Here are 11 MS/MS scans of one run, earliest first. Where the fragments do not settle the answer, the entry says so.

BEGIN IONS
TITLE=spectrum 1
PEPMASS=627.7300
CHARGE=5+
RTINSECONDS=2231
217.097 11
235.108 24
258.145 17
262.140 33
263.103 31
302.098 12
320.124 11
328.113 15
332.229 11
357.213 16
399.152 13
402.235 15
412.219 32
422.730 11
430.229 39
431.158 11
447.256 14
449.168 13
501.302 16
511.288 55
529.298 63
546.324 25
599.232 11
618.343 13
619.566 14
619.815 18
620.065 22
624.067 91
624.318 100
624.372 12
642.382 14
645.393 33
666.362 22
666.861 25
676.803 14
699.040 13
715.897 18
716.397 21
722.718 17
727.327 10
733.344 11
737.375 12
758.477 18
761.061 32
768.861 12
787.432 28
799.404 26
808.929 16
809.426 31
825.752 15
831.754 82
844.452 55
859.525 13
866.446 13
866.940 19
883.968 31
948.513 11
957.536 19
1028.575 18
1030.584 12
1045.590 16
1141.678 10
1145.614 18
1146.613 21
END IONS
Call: TASGIVIPDN[+0.9840]AAEKPDQGEVLAIGPGKKDDK
Estimated confidence: likely
Also possible: nothing close
Peak identities: y24+++ (831.754); b6+ (529.298); b6-H2O+ (511.288); y8+ (844.452); b5+ (430.229); y2+ (262.140); b5-H2O+ (412.219); y22+++ (761.061); y17++ (883.968); y7+ (787.432); y23+++ (799.404); y9+ (957.536); y10+ (1028.575); int. EK (258.145); y21+++ (722.718); int. SGIV (357.213); a6+ (501.302); a5+ (402.235); int. PDN[+0.9840] (328.113); b7+ (642.382); y20+++ (699.040); int. PDN[+0.9840]A (399.152); b7-H2O+ (624.372); int. DN[+0.9840]A (302.098); y8++ (422.730); int. PDN[+0.9840]AAE (599.232)

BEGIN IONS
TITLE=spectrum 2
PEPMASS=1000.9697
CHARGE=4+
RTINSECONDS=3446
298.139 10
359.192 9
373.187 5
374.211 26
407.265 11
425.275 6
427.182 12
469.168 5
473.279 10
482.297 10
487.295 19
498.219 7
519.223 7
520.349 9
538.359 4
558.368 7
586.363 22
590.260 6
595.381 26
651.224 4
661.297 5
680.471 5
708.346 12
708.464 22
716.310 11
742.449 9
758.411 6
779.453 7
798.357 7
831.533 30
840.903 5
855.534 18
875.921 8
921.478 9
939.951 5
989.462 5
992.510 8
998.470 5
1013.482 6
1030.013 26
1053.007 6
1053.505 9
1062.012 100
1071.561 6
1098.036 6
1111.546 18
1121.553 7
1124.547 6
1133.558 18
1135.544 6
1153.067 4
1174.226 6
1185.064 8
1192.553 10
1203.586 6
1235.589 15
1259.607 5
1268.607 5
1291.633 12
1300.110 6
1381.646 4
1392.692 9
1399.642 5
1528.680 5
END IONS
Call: AYFESN[+0.9840]FQPYRVVN[+0.9840]GDGTDYGLITGYYEPILHGSR
Estimated confidence: possible
Also possible: nothing close
Peak identities: y21-H2O++ (1133.558); y11+ (1291.633); y12+ (1392.692); y7+ (779.453); y9+ (1071.561)

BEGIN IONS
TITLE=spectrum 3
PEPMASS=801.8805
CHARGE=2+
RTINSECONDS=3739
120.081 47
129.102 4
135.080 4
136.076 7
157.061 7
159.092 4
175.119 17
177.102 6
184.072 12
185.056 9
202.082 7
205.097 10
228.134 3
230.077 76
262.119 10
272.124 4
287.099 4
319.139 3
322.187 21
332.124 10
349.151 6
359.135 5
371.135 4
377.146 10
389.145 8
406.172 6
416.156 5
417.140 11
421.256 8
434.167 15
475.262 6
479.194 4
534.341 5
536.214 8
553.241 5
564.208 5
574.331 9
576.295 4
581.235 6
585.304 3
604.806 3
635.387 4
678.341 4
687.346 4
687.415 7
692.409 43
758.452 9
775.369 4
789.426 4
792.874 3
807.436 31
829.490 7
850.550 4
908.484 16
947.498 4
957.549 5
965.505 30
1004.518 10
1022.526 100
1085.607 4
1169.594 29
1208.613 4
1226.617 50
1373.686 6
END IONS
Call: NN[+0.9840]FGFGGTN[+0.9840]GTLVFR
Estimated confidence: likely
Also possible: N[+0.9840]NFGFGGTN[+0.9840]GTLVFR (unlikely)
Localization is not certain.
Peak identities, taking the likeliest candidate: y10+ (1022.526); b2+ (230.077); y12+ (1226.617); imm F (120.081); y6+ (692.409); y7+ (807.436); y9+ (965.505); y11+ (1169.594); y2+ (322.187); y1+ (175.119); y8+ (908.484); b4+ (434.167); b4-NH3+ (417.140); b3+ (377.146); int. GFG (262.119); int. FG (205.097); y10-H2O+ (1004.518); y3+ (421.256); a2+ (202.082); a4+ (406.172); a3+ (349.151); int. FG-CO (177.102); b5+ (581.235); y13+ (1373.686); a5+ (553.241); b3-H2O+ (359.135); b4-H2O+ (416.156); y4+ (534.341); b5-NH3+ (564.208); y13-H2O++ (678.341); y5+ (635.387); y13++ (687.346); y7-H2O+ (789.426); y12-H2O+ (1208.613); y9-H2O+ (947.498); y11-H2O++ (576.295); prec-H2O++ (792.874); int. GFGG (319.139); y12-H2O++ (604.806); y11++ (585.304)

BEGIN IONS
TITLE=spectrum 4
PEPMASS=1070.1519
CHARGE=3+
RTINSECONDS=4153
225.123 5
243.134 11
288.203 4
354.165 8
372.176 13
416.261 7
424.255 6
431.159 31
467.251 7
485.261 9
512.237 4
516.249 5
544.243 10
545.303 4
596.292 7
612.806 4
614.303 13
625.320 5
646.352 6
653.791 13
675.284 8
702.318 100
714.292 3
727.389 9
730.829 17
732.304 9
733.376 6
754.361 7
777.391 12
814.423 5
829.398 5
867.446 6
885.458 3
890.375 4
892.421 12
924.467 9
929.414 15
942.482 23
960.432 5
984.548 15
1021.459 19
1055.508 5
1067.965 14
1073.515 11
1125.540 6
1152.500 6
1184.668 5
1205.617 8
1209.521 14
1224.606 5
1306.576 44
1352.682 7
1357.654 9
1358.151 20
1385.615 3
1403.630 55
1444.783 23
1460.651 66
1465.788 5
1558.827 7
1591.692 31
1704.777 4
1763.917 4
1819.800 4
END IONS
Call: EIELELSAGMPSMDIMGPPGMEDMTEQIR picked at isotope +1
Estimated confidence: confident
Also possible: nothing close
Peak identities: y12++ (702.318); y13+ (1460.651); y12+ (1403.630); y11+ (1306.576); y14+ (1591.692); int. PSMD (431.159); b9+ (942.482); y8+ (1021.459); y13++ (730.829); y10+ (1209.521); y19++ (1067.965); b3+ (372.176); b5+ (614.303); y11++ (653.791); y6+ (777.391); y7+ (892.421); b2+ (243.134); b10+ (1073.515); int. PSMDI (544.243); b4+ (485.261); b6+ (727.389); b9-H2O+ (924.467); int. PSMDIM (675.284); b3-H2O+ (354.165); y3+ (416.261); b5-H2O+ (596.292); b4-H2O+ (467.251); y9+ (1152.500); y5+ (646.352); b8-H2O+ (867.446); b10-H2O+ (1055.508); b7+ (814.423); b2-H2O+ (225.123); y15+ (1704.777); y4+ (545.303); y2+ (288.203); y16+ (1819.800); b8+ (885.458); y12-H2O+ (1385.615)

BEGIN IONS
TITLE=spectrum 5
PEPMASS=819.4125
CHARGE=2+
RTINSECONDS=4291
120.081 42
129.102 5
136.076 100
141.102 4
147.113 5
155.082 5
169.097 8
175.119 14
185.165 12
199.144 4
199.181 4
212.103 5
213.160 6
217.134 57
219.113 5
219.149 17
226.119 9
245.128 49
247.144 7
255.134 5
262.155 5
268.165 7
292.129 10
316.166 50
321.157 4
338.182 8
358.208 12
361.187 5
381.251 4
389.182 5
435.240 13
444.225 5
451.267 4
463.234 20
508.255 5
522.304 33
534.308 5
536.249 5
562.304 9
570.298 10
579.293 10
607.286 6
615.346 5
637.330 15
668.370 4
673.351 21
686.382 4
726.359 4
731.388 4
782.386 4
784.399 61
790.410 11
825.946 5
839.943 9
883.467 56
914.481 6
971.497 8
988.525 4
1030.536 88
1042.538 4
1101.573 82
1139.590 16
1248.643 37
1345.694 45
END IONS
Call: AGYPFAFVFDAIYR picked at isotope +1
Estimated confidence: confident
Also possible: nothing close
Peak identities: imm Y (136.076); y8+ (1030.536); y9+ (1101.573); y6+ (784.399); int. PF-CO (217.134); y7+ (883.467); int. PFA (316.166); int. PF (245.128); y11+ (1345.694); imm F (120.081); y10+ (1248.643); y4+ (522.304); y11++ (673.351); int. PFAF (463.234); int. FV-CO (219.149); y5+ (637.330); y1+ (175.119); b3+ (292.129); a6+ (579.293); int. PFAFV (562.304); y2+ (338.182); int. FV (247.144); b6+ (607.286); a5+ (508.255); int. FA (219.113); b5+ (536.249); b4+ (389.182); a4+ (361.187); y3+ (451.267); y2-NH3+ (321.157)

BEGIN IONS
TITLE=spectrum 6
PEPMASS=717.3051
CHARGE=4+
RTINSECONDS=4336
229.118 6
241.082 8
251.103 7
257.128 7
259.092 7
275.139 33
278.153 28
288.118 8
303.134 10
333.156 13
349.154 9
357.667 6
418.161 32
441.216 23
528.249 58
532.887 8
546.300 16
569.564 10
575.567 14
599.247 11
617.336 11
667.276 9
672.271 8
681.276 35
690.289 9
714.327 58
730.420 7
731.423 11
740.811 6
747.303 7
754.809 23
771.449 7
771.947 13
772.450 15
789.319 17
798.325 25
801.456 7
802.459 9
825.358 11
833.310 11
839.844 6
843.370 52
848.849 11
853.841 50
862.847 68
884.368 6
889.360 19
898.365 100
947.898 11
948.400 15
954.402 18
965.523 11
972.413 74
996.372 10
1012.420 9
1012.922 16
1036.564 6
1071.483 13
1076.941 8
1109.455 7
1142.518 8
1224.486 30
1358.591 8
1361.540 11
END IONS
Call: [+26.0157]-EFDYHDYLDHFSEAVEEWSYMK
Estimated confidence: probable
Also possible: nothing close
Precursor error: +0.3 ppm
Peak identities: b14++ (898.365); y7+ (972.413); b13++ (862.847); y5+ (714.327); y4+ (528.249); y6+ (843.370); b13-H2O++ (853.841); b10++ (681.276); a2+ (275.139); b3+ (418.161); b9+ (1224.486); y2+ (278.153); b12++ (798.325); y3+ (441.216); b11++ (754.809); b14-H2O++ (889.360); y7-H2O+ (954.402); b12-H2O++ (789.319); b16++ iso1 (1012.922); b15++ iso1 (948.400); b13+++ (575.567); y8+ (1071.483); b15++ (947.898); y6-H2O+ (825.358); b14+++ (599.247); b6+ (833.310); b10+ (1361.540); b7+ (996.372); b2+ (303.134); b16++ (1012.420); y5-NH3++ (349.154); y11+ (1358.591); b17++ (1076.941); int. SEA (288.118); y9+ (1142.518); b10-H2O++ (672.271); int. EE-H2O (241.082); int. SY (251.103); b8+ (1109.455); int. EE (259.092); int. LD (229.118); y5++ (357.667)

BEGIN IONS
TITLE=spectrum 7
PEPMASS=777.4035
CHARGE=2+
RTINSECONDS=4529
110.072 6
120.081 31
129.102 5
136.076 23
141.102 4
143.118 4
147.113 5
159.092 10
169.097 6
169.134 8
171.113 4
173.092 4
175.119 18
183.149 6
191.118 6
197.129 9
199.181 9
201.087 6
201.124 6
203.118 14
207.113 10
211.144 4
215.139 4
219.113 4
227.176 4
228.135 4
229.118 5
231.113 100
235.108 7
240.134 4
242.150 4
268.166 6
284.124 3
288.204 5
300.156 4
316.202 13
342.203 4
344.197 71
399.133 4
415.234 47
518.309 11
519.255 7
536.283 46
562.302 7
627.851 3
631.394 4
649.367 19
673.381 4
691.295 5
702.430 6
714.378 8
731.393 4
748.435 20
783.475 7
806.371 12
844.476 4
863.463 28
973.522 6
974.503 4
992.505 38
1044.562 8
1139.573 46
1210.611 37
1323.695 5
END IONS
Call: [+26.0157]-FGIAFEDVLPTYR
Estimated confidence: probable
Also possible: nothing close
Precursor error: -0.1 ppm
Peak identities: b2+ (231.113); b3+ (344.197); b4+ (415.234); y9+ (1139.573); y4+ (536.283); y8+ (992.505); y10+ (1210.611); imm F (120.081); y7+ (863.463); imm Y (136.076); y6+ (748.435); y5+ (649.367); y1+ (175.119); a2+ (203.118); a3+ (316.202); b7+ (806.371); b5+ (562.302); y4-NH3+ (519.255); int. LP-CO (183.149); int. AF-CO (191.118); y11+ (1323.695); y8-H2O+ (974.503); int. GI (171.113); int. GI-CO (143.118); int. AF (219.113); int. GIA (242.150); int. LP (211.144)

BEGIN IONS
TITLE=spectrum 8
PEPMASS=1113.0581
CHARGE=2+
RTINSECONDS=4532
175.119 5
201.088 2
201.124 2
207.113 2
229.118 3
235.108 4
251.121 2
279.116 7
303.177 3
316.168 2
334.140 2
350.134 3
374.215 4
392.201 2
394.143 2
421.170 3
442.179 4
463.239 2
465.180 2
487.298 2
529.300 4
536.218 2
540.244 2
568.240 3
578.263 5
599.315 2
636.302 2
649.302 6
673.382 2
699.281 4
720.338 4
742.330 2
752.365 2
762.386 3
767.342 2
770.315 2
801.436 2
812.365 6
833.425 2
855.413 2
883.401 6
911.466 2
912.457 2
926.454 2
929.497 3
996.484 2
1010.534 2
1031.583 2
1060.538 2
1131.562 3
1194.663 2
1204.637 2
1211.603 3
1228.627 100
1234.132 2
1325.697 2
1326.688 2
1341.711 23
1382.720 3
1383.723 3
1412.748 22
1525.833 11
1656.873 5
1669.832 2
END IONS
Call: AYADFMLALPAMQQWIAGAR picked at isotope +1
Estimated confidence: confident
Also possible: nothing close
Peak identities: y11+ (1228.627); y12+ (1341.711); y13+ (1412.748); y14+ (1525.833); int. FM (279.116); b7+ (812.365); b8+ (883.401); y15+ (1656.873); y1+ (175.119); b6+ (699.281); b2+ (235.108); y4+ (374.215); b4+ (421.170); b5+ (568.240); int. YAD (350.134); y11-NH3+ (1211.603); y8+ (929.497); y3+ (303.177); int. FM-CO (251.121); int. ADF (334.140); a5+ (540.244); int. FMLA (463.239); int. DFM (394.143); a2+ (207.113); a8+ (855.413); y9+ (1060.538); int. MLA (316.168); int. FML (392.201); int. PAMQQW (742.330); y7+ (801.436); int. ADFM (465.180); y6+ (673.382); y5+ (487.298); b9+ (996.484)

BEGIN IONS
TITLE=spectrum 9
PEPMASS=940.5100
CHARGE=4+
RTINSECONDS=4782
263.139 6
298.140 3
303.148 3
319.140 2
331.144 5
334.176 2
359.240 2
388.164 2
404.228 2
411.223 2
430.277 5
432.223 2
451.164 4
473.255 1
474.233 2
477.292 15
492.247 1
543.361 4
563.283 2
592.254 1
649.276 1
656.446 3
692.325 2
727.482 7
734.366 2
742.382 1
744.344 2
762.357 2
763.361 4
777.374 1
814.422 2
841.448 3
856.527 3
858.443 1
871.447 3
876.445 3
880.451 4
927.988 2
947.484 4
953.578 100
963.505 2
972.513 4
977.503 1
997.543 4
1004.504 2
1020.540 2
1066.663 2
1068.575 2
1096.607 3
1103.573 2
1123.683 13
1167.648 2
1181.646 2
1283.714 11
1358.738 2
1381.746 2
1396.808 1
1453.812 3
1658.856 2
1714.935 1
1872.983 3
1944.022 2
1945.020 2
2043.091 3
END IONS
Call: VYASAAEALAGVVRDGQTIAVGGFGLC[+57.0215]GIPEALIAALR picked at isotope +2
Estimated confidence: confident
Also possible: nothing close
Peak identities: y9+ (953.578); y9++ (477.292); y11+ (1123.683); y12+ (1283.714); y7+ (727.482); b2+ (263.139); y4+ (430.277); int. GLC[+57.0215] (331.144); b8+ (763.361); b10+ (947.484); b18++ (880.451); b20++ (972.513); y5+ (543.361); b21+ (2043.091); b9+ (876.445); y8+ (856.527); int. PEA (298.140); b19+ (1872.983); y14+ (1453.812); b18-H2O++ (871.447); y6+ (656.446); b12+ (1103.573); y10+ (1066.663); y3+ (359.240); b20+ iso1 (1945.020); b3+ (334.176); b7+ (692.325); b19-H2O++ (927.988); b14+ (1358.738); int. IPEA (411.223); b11+ (1004.504); b17+ (1658.856); int. GGFG (319.140); b6+ (563.283); b20+ (1944.022); int. GLC[+57.0215]G (388.164); b5-H2O+ (474.233); b20-H2O++ (963.505); b5+ (492.247); y17+ (1714.935); y13+ (1396.808); b9-H2O+ (858.443)

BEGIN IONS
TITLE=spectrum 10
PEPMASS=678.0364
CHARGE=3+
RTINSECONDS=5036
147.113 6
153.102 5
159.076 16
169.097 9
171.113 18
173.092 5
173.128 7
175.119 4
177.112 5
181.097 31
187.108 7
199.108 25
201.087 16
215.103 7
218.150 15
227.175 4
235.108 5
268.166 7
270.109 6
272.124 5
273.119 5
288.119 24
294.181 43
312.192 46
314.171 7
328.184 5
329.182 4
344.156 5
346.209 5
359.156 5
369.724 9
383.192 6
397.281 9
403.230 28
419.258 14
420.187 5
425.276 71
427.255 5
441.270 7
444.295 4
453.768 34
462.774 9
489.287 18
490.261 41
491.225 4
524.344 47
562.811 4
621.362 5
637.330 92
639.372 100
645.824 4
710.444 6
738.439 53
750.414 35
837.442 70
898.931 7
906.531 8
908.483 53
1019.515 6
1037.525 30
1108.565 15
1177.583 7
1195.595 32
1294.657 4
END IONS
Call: [+26.0157]-ATILVDVVSAEASIFSGQAK
Estimated confidence: probable
Also possible: nothing close
Precursor error: -0.7 ppm
Peak identities: b6+ (639.372); y6+ (637.330); b4+ (425.276); y8+ (837.442); y9+ (908.483); b7+ (738.439); b5+ (524.344); b3+ (312.192); b3-H2O+ (294.181); y5+ (490.261); y7+ (750.414); y12+ (1195.595); b2-H2O+ (181.097); y10+ (1037.525); y4+ (403.230); b2+ (199.108); int. SAE (288.119); a2+ (171.113); int. AE (201.087); int. SA (159.076); y2+ (218.150); y11+ (1108.565); int. VS-H2O (169.097); a4+ (397.281); b9-H2O+ (906.531); int. VDV (314.171); int. VD (215.103); int. ILVD (441.270); int. VS (187.108); y12-H2O+ (1177.583); a7+ (710.444); y10-H2O+ (1019.515); y1+ (147.113); int. SAE-H2O (270.109); int. SGQA (344.156); int. LVDV (427.255); int. AE-CO (173.092); int. LVD (328.184); int. SAEA (359.156); int. SGQ (273.119); int. FS (235.108); int. AEA (272.124); y3+ (346.209); b6-H2O+ (621.362); int. FSGQ (420.187); int. IL (227.175); y3-NH3+ (329.182); y13+ (1294.657)

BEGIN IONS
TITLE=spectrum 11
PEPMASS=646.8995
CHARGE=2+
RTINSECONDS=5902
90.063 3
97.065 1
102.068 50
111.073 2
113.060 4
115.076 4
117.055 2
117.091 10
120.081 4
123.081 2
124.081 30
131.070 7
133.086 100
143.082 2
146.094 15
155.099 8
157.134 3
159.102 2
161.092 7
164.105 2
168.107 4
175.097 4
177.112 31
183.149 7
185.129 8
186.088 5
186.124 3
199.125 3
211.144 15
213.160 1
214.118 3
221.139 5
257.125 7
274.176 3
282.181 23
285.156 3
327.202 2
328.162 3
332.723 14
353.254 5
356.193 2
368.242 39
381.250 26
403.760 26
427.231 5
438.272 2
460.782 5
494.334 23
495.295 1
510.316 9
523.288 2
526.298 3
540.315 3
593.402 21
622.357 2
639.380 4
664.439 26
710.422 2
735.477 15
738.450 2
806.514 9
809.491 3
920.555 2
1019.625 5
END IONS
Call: [+26.0157]-IAAVIVAAANVIAA
Estimated confidence: likely
Also possible: nothing close
Peak identities: b4+ (381.250); b7+ (664.439); b3+ (282.181); b5+ (494.334); b6+ (593.402); b8+ (735.477); b2+ (211.144); b9+ (806.514); a2+ (183.149); y2+ (161.092); int. AAN (257.125); a4+ (353.254); b11+ (1019.625); int. AAA (214.118); int. AAAN (328.162); y3+ (274.176); int. ANV (285.156); int. NVI (327.202); y2-H2O+ (143.082); int. AANV (356.193); b10+ (920.555)

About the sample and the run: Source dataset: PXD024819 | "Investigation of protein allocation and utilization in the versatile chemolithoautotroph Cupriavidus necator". Sample from Cupriavidus necator H16. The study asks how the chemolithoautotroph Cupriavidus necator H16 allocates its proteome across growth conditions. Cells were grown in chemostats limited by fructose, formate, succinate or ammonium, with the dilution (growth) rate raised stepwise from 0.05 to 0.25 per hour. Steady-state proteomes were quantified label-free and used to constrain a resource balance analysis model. Sample details: strain: H16 (DSM 428); genome: GCA_000009285.2; material: whole cells; setting: chemostat steady state; medium: minimal medium, ammonium limitation (fructose carbon source); dilution rate: 0.20 per hour. The proteins had been digested by trypsin. Instrument: Q Exactive HF (fragmentation by HCD).